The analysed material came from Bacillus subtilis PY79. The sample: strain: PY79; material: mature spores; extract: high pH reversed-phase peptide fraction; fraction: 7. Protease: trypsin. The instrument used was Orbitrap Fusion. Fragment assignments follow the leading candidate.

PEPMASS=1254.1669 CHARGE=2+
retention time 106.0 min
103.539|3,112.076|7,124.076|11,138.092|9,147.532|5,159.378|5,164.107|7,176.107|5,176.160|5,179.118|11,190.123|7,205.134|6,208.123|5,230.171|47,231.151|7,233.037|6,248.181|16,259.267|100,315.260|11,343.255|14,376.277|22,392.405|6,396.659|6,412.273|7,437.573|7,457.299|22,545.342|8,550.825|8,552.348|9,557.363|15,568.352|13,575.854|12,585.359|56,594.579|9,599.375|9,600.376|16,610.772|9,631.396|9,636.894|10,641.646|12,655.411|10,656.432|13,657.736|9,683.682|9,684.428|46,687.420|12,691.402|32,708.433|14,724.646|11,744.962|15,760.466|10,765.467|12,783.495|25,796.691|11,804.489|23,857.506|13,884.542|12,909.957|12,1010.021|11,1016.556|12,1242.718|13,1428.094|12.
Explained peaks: y1 = 376.277, y3 = 691.402, y4 = 804.489, b1 = 343.255, b2 = 457.299, b3 = 585.359, b4 = 684.428, b5 = 783.495, b6 = 884.542, a1 = 315.260, a3 = 557.363, a4 = 656.432, intact tag = 230.171
First choice: (+229.16)-INQVVTWSQAAM(+15.99)EIWEK(+229.16) (firm, 99%)
Chemical formula: C108[13C]8H181N25[15N]2O32S
Error: -4.1 ppm
Bonds covered: 9 of 16